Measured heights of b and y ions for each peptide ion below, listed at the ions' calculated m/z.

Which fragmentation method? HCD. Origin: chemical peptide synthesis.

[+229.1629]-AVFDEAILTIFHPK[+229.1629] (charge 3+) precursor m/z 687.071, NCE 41
237.168   1 y2²⁺
301.207   5 b1
305.697   4 y3²⁺
376.276   16 y1
400.276   9 b2
473.328   100 y2
547.344   5 b3
610.387   6 y3
662.371   18 b4
757.456   5 y4
791.414   27 b5
862.451   50 b6
870.540   2 y5
971.588   2 y6
975.535   19 b7
1088.619   5 b8
1189.667   2 b9

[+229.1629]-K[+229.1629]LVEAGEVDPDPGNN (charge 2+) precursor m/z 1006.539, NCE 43
133.061   20 y1
247.104   28 y2
304.125   17 y3
401.178   81 y4
516.205   3 y5
587.428   100 b1
593.366   28 b7²⁺
613.258   3 y6
642.900   3 b8²⁺
700.414   6 b9²⁺
700.512   38 b2
799.581   24 b3
928.623   24 b4
999.660   8 b5
1056.682   8 b6
1185.724   10 b7
1284.793   2 b8
1399.820   5 b9

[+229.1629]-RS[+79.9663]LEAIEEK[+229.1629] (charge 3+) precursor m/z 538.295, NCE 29
193.639   4 b1²⁺
277.138   29 b2²⁺
333.681   5 b3²⁺
376.276   33 y1
398.202   100 b4²⁺
433.720   86 b5²⁺
490.262   50 b6²⁺
505.318   79 y2
554.784   37 b7²⁺
619.305   14 b8²⁺
634.361   62 y3
747.445   29 y4
818.482   26 y5
866.433   3 b5
947.525   7 y6
1060.609   8 y7

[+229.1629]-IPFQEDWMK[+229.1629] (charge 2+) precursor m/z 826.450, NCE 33
343.254   100 b1
376.276   20 y1
440.307   2 b2
507.316   14 y2
587.375   3 b3
655.326   14 y8²⁺
693.396   32 y3
715.434   3 b4
808.422   11 y4
844.477   3 b5
937.465   8 y5
959.504   12 b6
1065.524   5 y6
1145.583   2 b7
1212.592   3 y7
1276.623   2 b8
1309.645   68 y8

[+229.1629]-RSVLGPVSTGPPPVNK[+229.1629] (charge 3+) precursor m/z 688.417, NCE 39
237.155   2 b2²⁺
343.232   2 b4²⁺
343.724   19 y4²⁺
371.742   14 b5²⁺
376.276   31 y1
386.271   3 b1
392.250   86 y5²⁺
420.269   35 b6²⁺
440.776   37 y6²⁺
469.803   32 b7²⁺
473.303   4 b2
490.319   46 y2
513.319   33 b8²⁺
563.843   18 b9²⁺
572.372   2 b3
589.387   19 y3
592.353   73 b10²⁺
640.880   15 b11²⁺
685.456   8 b4
686.440   94 y4
689.406   9 b12²⁺
689.898   3 y12²⁺
737.933   2 b13²⁺
742.477   12 b5
783.493   100 y5
839.530   3 b6
880.545   14 y6
937.567   8 y7
938.598   9 b7
1025.630   6 b8
1125.646   3 y9
1126.678   6 b9
1183.700   28 b10

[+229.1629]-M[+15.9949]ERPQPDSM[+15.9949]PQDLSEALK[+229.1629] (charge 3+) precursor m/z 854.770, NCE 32
331.678   3 b3²⁺
376.276   80 y1
377.206   4 b1
444.234   7 b5²⁺
489.360   51 y2
506.248   6 b2
550.274   97 b7²⁺
560.397   72 y3
593.790   7 b8²⁺
615.351   45 y9²⁺
662.349   7 b3
667.308   30 b9²⁺
689.440   51 y4
776.472   100 y5
779.863   13 b11²⁺
837.377   55 b12²⁺
887.461   7 b5
889.556   93 y6
893.919   15 b13²⁺
937.435   8 b14²⁺
1001.956   11 b15²⁺
1004.583   44 y7
1029.030   4 y16²⁺
1037.475   7 b16²⁺
1093.552   4 y17²⁺
1094.017   11 b17²⁺
1099.540   8 b7
1132.641   8 y8
1229.694   46 y9
1333.608   10 b9
1463.761   18 y11

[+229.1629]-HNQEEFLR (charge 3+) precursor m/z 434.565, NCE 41
175.119   100 y1
184.118   27 b1²⁺
241.140   40 b2²⁺
282.661   8 y4²⁺
288.203   30 y2
305.169   12 b3²⁺
347.182   4 y5²⁺
367.229   69 b1
435.271   37 y3
481.272   26 b2
564.314   32 y4
609.331   4 b3
693.357   12 y5

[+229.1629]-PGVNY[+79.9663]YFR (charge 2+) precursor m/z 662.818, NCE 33
175.119   100 y1
322.187   14 y2
384.244   18 b2
483.313   24 b3
485.251   8 y3
597.356   28 b4
728.280   6 y4
840.385   32 b5
842.323   18 y5
941.392   7 y6
998.413   15 y7
1003.449   40 b6
1150.517   47 b7

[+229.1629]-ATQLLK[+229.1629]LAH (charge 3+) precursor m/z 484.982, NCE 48
156.077   100 y1
227.114   13 y2
301.207   24 b1
340.198   3 y3
402.255   33 b2
530.314   81 b3
557.373   20 b6²⁺
643.398   41 b4
697.456   3 y4
756.482   20 b5
810.540   2 y5

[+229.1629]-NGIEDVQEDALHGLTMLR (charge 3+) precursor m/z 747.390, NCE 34
175.119   15 y1
288.203   4 y2
344.213   5 b1
401.235   5 b2
414.231   74 y7²⁺
419.243   4 y3
470.773   8 y8²⁺
506.292   14 y9²⁺
514.319   22 b3
520.291   14 y4
563.805   7 y10²⁺
628.327   6 y11²⁺
633.375   13 y5
643.361   20 b4
690.397   100 y6
741.890   9 y13²⁺
758.388   88 b5
775.886   10 b12²⁺
799.404   4 y14²⁺
804.397   11 b13²⁺
827.456   74 y7
857.457   51 b6
860.939   6 b14²⁺
911.463   4 b15²⁺
940.540   16 y8
976.983   3 b16²⁺
985.515   17 b7
1011.577   13 y9
1033.525   4 b17²⁺
1114.558   5 b8
1126.604   17 y10
1229.585   17 b9
1255.646   16 y11
1300.622   23 b10
1383.705   6 y12
1413.706   18 b11

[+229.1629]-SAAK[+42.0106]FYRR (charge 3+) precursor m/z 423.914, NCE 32
166.114   4 y2²⁺
175.119   100 y1
247.645   10 y3²⁺
315.195   23 b4²⁺
317.202   13 b1
321.180   11 y4²⁺
331.220   7 y2
388.239   49 b2
406.232   10 y5²⁺
441.751   5 y6²⁺
459.276   72 b3
494.283   11 y3
548.311   72 b7²⁺
629.382   65 b4
641.352   11 y4
776.450   18 b5
939.514   7 b6

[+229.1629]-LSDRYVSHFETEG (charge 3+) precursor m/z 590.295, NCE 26
205.082   6 y2
306.130   20 y3
343.254   1 b1
351.211   4 b4²⁺
360.153   2 y6²⁺
435.172   3 y4
482.277   7 b6²⁺
525.793   7 b7²⁺
545.313   9 b3
582.241   3 y5
594.322   100 b8²⁺
612.786   2 y10²⁺
667.856   31 b9²⁺
701.414   4 b4
732.378   71 b10²⁺
782.901   18 b11²⁺
847.423   1 b12²⁺

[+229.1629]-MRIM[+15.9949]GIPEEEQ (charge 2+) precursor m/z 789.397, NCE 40
147.076   100 y1
276.119   7 y2
361.211   13 b1
405.162   2 y3
417.730   20 b5²⁺
474.272   8 b6²⁺
517.312   24 b2
522.798   2 b7²⁺
587.320   13 b8²⁺
630.396   4 b3
631.257   31 y5
651.841   6 b9²⁺
777.431   3 b4
834.453   9 b5
947.537   9 b6

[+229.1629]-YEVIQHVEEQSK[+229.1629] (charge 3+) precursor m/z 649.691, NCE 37
376.276   15 y1
393.234   5 b1
463.308   28 y2
500.277   34 b6²⁺
522.276   26 b2
543.293   6 y7²⁺
549.811   8 b7²⁺
591.366   22 y3
614.332   9 b8²⁺
621.345   62 b3
678.854   4 b9²⁺
720.409   27 y4
734.429   55 b4
742.883   2 b10²⁺
849.452   63 y5
862.487   100 b5
948.520   25 y6
999.546   5 b6
1085.579   6 y7
1213.637   1 y8